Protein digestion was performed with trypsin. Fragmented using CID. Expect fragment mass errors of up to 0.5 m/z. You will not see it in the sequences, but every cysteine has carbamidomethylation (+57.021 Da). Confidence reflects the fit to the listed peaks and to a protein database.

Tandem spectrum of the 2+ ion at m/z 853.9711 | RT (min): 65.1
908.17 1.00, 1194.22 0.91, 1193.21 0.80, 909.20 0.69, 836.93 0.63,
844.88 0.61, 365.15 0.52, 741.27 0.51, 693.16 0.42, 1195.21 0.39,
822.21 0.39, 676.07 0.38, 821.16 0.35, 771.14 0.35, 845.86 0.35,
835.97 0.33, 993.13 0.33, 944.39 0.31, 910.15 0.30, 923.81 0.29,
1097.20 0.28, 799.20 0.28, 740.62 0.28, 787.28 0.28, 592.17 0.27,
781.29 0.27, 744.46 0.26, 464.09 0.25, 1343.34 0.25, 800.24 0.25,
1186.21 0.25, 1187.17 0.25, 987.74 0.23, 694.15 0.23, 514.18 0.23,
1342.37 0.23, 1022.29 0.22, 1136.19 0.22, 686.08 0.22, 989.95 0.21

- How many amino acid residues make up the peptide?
  The peptide has 16 residues.

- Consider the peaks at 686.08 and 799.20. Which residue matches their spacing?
  The spacing of 113.12 matches leucine or isoleucine (L/I), whose residue mass is 113.08.

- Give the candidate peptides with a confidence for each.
  - LLSSLGDLSQTQVFAK | 99%

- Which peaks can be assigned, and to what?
  - 365.15: y3
- 464.09: y4
- 592.17: y5
- 693.16: y6
- 821.16: y7
- 908.17: y8
- 1136.19: y10
- 1193.21: y11
- 740.62: y14++
- 514.18: b5
- 686.08: b7
- 799.20: b8
- 1342.37: b13
- 781.29: b8-H2O
- 1097.20: b11-H2O
- 844.88: prec-H2O++
- 694.15: y6 isotope
- 909.20: y8 isotope

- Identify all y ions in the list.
  y3, y4, y5, y6, y7, y8, y10, y11 and y14.